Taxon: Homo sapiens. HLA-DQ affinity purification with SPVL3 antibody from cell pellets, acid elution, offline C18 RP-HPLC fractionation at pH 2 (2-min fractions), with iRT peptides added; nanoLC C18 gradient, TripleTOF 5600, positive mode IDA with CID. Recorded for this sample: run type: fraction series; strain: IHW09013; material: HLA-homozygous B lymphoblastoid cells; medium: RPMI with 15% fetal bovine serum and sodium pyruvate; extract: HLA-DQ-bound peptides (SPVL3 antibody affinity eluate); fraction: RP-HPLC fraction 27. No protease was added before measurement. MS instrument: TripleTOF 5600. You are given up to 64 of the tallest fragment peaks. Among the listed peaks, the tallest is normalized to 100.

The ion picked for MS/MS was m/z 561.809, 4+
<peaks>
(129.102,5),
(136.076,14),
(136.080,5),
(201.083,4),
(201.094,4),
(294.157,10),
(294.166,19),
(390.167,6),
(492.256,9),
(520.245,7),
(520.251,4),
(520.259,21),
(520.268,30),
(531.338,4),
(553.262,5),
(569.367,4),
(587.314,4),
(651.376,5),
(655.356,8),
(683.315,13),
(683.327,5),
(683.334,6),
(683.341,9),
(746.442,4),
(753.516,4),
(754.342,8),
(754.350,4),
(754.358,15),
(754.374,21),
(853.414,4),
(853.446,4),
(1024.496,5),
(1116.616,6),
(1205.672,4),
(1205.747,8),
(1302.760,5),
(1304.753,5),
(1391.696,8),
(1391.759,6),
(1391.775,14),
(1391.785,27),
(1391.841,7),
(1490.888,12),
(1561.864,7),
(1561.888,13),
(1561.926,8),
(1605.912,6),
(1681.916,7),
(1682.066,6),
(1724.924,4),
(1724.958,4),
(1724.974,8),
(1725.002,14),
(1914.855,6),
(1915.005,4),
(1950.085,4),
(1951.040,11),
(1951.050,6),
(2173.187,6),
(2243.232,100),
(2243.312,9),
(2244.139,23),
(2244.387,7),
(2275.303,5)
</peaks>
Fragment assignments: [(1205.67, "y10"), (1304.75, "y11 +V"), (1391.79, "y12 +S"), (1561.89, "y14 +AV"), (1724.96, "y15 +Y"), (1951.05, "y17 +PE"), (294.17, "b2 +RH"), (520.26, "b4 +PE"), (683.33, "b5 +Y"), (754.36, "b6 +A"), (853.45, "b7 +V"), (520.27, "b9^2+ +SV"), (1605.91, "b14"), (201.08, "y2-H2O"), (390.17, "PEY internal"), (136.08, "imm(Y)")]
ID: RHPEYAVSVLLRLAKEYEA - very likely
PTMs: none; Elemental formula: C102H162N28O29; Monoisotopic mass: 2243.2063 Da; Share of listed intensity explained: 29%; Bonds covered: 8 of 18; Observed mass: 2243.207 Da; Order not shown by the fragments: R1-H2, P3-E4, L10-A14, K15-A19